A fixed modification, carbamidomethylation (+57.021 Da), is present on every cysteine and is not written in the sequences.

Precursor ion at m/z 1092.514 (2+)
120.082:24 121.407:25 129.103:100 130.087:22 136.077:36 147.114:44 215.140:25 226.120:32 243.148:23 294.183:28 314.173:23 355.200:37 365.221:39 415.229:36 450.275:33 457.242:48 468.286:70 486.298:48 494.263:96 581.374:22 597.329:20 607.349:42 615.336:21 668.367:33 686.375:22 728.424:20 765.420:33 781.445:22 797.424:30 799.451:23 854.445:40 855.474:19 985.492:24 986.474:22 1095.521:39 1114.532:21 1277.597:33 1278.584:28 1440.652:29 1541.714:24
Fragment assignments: y1 147.114 | y6 797.424 | y7 854.445 | y8 985.492 | y9 1114.532 | y10 1277.597 | y11 1440.652 | y12 1541.714 | b4 457.242 | y1-H2O 129.103 | y1-NH3 130.087 | immonium Y 136.077
Top hit: VNKDWTYYEMGPYNYIK
Reliability: confident
Also possible: -
Modified residues: none | Theoretical neutral mass: 2183.0034 Da | Backbone bonds with an ion: 9 of 16 | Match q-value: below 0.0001 | Protein's organism: Candida albicans | Precursor neutral mass: 2183.013 Da | Order not shown by the fragments: V1-D4, P12-I16

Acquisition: Taxon: Candida albicans. The sample: material: isolated mitochondria; extract: FASP trypsin digest. The digest was prepared with trypsin. Spectra were acquired by HCD fragmentation; the instrument was LTQ Orbitrap Elite.